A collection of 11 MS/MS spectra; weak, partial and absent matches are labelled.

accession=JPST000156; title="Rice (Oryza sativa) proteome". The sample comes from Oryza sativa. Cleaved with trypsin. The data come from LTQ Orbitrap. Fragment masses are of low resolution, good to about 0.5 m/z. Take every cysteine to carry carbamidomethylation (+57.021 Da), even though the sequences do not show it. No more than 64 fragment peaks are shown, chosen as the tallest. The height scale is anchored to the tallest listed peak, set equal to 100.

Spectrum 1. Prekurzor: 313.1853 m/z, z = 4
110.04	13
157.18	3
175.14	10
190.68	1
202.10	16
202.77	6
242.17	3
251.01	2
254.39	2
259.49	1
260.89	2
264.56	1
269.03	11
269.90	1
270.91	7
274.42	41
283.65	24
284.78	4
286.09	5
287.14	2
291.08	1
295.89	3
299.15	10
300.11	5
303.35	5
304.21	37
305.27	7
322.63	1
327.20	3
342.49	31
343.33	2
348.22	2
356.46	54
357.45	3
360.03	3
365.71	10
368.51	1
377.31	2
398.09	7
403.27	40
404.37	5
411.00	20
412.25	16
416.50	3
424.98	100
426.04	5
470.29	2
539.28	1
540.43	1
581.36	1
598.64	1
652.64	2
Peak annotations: -
Best match: unknown
Observed mass: 1248.712 Da

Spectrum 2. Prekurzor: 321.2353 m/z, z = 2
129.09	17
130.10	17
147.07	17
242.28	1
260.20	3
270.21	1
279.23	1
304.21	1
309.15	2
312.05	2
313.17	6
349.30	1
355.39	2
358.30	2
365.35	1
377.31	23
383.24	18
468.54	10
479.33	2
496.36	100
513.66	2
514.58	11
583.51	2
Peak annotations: -
Best match: no peptide assigned
Observed mass: 640.456 Da

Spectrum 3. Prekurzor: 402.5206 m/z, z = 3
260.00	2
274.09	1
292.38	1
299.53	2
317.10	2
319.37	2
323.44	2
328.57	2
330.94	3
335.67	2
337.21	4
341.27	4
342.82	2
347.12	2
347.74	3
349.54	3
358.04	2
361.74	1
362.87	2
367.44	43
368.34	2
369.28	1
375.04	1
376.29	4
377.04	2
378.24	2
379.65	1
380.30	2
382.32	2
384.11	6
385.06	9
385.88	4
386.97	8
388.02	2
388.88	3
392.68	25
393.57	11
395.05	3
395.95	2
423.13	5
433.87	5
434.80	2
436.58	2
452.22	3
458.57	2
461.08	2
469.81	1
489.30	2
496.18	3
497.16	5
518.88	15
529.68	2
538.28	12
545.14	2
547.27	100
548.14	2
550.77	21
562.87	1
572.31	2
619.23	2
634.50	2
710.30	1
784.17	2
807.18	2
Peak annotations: -
Best match: no confident match
Observed mass: 1204.540 Da

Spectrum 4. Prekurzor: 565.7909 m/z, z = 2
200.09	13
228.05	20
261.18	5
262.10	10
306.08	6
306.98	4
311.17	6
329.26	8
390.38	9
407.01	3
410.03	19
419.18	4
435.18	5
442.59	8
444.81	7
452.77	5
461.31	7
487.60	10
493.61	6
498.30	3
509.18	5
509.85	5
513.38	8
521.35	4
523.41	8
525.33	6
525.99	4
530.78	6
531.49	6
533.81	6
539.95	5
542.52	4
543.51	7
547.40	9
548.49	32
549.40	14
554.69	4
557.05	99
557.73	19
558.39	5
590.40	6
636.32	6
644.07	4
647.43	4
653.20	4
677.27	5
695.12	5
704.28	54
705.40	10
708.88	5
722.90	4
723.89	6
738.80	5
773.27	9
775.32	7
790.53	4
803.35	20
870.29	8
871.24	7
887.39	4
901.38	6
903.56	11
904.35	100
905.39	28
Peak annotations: -
Best match: unassigned
Observed mass: 1129.567 Da

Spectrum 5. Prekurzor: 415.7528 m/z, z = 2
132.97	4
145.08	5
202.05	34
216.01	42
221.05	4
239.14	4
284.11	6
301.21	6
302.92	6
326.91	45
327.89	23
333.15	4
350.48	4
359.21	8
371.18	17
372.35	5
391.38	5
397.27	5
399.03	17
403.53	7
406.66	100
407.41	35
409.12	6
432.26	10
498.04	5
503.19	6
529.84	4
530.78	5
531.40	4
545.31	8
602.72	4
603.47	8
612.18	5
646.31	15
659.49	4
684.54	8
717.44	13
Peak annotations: -
Best match: unknown
Observed mass: 829.491 Da

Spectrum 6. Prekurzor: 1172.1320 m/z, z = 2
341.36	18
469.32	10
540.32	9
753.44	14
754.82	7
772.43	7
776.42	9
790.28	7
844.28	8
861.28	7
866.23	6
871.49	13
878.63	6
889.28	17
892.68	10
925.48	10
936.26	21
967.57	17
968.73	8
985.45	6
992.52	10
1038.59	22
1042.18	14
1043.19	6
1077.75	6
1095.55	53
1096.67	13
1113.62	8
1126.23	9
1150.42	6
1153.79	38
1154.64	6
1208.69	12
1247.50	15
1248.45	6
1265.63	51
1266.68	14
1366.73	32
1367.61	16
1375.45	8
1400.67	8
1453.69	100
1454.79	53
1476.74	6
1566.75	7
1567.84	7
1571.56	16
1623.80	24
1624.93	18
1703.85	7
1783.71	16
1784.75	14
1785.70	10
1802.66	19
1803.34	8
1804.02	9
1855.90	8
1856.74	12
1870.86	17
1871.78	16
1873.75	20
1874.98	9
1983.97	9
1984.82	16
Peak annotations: -
Best match: no confident match
Observed mass: 2342.249 Da

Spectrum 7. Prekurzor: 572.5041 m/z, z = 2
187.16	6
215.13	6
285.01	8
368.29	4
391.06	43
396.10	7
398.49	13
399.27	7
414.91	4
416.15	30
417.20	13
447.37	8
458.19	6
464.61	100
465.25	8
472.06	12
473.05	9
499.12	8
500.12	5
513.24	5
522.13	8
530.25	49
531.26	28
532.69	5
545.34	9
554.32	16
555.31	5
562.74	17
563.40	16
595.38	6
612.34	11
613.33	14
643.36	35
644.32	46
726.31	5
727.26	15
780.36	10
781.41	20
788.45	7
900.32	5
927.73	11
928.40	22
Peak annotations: -
Best match: unidentified
Observed mass: 1142.994 Da

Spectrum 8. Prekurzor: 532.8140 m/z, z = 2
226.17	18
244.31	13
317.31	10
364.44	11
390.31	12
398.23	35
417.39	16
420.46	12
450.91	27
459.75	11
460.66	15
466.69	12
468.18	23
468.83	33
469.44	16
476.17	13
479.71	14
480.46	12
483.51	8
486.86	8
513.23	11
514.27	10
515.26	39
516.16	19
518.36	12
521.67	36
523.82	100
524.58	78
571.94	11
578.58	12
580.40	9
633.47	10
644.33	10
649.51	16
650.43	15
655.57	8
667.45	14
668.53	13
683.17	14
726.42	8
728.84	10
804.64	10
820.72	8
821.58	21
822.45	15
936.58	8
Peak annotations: 244.31 y2 | 398.23 y4 | 420.46 y8++ | 936.58 y9 | 468.83 y9++ | 226.17 b2 | 580.40 b5 | 667.45 b6 | 821.58 b8 | 364.44 b3-H2O | 649.51 b6-H2O | 523.82 p-H2O++
Best match: KPRPTSPGPK, near certain, 98%
Modified residues: none
Chemical formula: C47H81N15O13
Matched intensity: 35%
Cleavages seen: 5 of 9
Observed mass: 1063.613 Da
Residues the ladder does not order: R3-T5, P7-G8, P9-K10

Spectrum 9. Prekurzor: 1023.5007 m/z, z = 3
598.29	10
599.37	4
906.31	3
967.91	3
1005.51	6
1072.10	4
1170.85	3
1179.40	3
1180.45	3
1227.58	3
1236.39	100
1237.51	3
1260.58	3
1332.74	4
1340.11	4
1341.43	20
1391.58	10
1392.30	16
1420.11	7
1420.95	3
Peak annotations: -
Best match: unassigned
Observed mass: 3067.480 Da

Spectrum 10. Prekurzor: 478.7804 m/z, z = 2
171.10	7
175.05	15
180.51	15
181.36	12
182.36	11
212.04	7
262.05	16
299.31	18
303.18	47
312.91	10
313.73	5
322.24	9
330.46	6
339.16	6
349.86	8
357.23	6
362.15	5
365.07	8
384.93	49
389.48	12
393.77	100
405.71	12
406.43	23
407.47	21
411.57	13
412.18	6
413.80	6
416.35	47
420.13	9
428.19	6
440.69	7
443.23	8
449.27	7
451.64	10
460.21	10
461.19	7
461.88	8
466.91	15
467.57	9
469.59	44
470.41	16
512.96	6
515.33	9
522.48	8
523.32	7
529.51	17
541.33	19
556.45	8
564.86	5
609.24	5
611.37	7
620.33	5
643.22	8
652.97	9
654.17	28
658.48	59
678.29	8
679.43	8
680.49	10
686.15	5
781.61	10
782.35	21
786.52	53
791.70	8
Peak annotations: 175.05 y1 | 303.18 y2 | 416.35 y3 | 529.51 y4 | 658.48 y5 | 786.52 y6 | 393.77 y6++ | 171.10 b2 | 299.31 b3 | 428.19 b4 | 541.33 b5 | 782.35 b7 | 384.93 y6-H2O++ | 469.59 p-H2O++
Best match: AVQELLQR, near certain, 98%
Modified residues: none
Chemical formula: C41H73N13O13
Matched intensity: 51%
Cleavages seen: 6 of 7
Observed mass: 955.546 Da
Residues the ladder does not order: A1-V2

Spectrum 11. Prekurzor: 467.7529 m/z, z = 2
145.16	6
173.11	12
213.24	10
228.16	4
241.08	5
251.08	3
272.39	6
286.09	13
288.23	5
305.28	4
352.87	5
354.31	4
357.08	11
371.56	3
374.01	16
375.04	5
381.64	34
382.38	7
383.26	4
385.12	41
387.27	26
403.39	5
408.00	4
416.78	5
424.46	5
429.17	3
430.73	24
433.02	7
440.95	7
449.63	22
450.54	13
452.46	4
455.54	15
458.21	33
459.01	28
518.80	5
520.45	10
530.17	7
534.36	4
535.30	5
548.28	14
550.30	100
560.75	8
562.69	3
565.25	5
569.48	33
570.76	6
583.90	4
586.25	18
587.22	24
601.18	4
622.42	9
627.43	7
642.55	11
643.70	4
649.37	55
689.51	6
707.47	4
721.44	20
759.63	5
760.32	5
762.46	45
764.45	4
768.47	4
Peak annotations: 387.27 y3 | 550.30 y4 | 649.37 y5 | 762.46 y6 | 381.64 y6++ | 173.11 b2 | 286.09 b3 | 548.28 b5 | 760.32 b7 | 627.43 b6-H2O | 145.16 a2
Best match: TALVYPDR, very likely, 95%
Modified residues: none
Chemical formula: C42H67N11O13
Matched intensity: 38%
Cleavages seen: 5 of 7
Observed mass: 933.491 Da
Residues the ladder does not order: T1-A2, P6-D7